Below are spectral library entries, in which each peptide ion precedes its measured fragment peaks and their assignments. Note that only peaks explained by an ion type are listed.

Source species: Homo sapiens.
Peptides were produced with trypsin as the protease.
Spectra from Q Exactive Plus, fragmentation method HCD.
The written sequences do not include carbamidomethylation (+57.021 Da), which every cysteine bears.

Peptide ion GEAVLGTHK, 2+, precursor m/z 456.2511
72.081	56	imm. V
74.061	6	imm. T
84.045	12	imm. E-H2O
84.081	44	imm. K-NH3
86.097	33	imm. L/I
102.055	5	imm. E
110.071	25	imm. H
129.102	100	y1-H2O
130.086	20	y1-NH3
143.117	13	internal AV-CO
147.113	41	y1
159.077	24	a2
171.112	4	internal AV
187.071	40	b2
258.109	25	b3
284.171	6	y2
354.212	6	y7-H2O++
363.218	25	y7++
442.242	16	y4
555.324	27	y5
654.391	11	y6
725.426	18	y7
Assignment confidence: 0.99

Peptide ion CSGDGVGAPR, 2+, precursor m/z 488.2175
70.066	63	imm. P
72.081	26	imm. V
112.087	8	imm. R-NH3
129.066	11	internal GA
133.043	89	a1
158.092	10	y1-NH3
169.098	6	internal AP
175.119	49	y1
220.075	63	a2
248.070	47	b2
255.145	8	y2-NH3
272.171	30	y2
287.079	9	b3-H2O
305.091	8	b3
400.230	100	y4
420.119	12	b4
479.212	22	p-H2O++
499.295	22	y5
556.319	76	y6
671.341	25	y7
728.365	86	y8
815.389	32	y9
Assignment confidence: 0.99

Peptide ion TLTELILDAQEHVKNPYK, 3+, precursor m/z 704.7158
147.113	7	y1
187.144	100	a2
197.128	4	b2-H2O
199.180	6	internal LI-CO
203.102	7	internal TE-CO
213.087	4	internal TE-H2O
215.139	35	b2
227.175	6	internal LI
231.097	20	internal TE
298.176	4	b3-H2O
316.187	5	b3
326.171	3	internal LTE-H2O
344.182	17	internal LTE
407.229	14	y3
427.220	6	b4-H2O
445.227	3	b4
457.265	4	internal LTEL
521.272	7	y4
540.302	3	b5-H2O
607.320	7	y10++
649.370	5	y5
664.834	7	y11++
699.044	4	p-NH3+++
721.373	17	y12++
748.431	3	y6
777.916	14	y13++
778.419	15	y13++ isotope
834.459	15	y14++
885.493	5	y7
898.983	5	y15++
949.503	16	y16++
1014.536	3	y8
1142.602	4	y9
1328.658	5	y11
1441.743	5	y12
Assignment confidence: 0.99

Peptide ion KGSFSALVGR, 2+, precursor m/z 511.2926
72.081	27	imm. V
84.081	100	imm. K-NH3
86.097	50	imm. L/I
101.107	9	a1
120.081	12	imm. F
158.092	2	y1-NH3
168.112	1	b2-H2O
169.097	6	b2-NH3
175.118	12	y1
186.123	7	b2
215.115	2	y2-NH3
232.139	5	y2
256.127	2	b3-NH3
331.206	2	y3
444.291	4	y4
502.780	4	p-NH3++
515.327	7	y5
578.292	2	b6
602.357	12	y6
749.418	6	y7
818.447	2	y8-H2O
836.461	11	y8
893.484	29	y9
Assignment confidence: 0.99

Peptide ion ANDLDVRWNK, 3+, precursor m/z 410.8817
86.097	86	imm. L/I
87.055	6	imm. N
88.040	8	imm. D
129.102	100	y1-H2O
130.086	22	y1-NH3
147.113	39	y1
169.060	8	b2-NH3
186.087	12	b2
244.128	7	y2-NH3
283.103	9	b3-H2O
301.112	11	b3
351.711	9	y5++
409.224	11	y6++
465.766	20	y7++
Assignment confidence: 0.90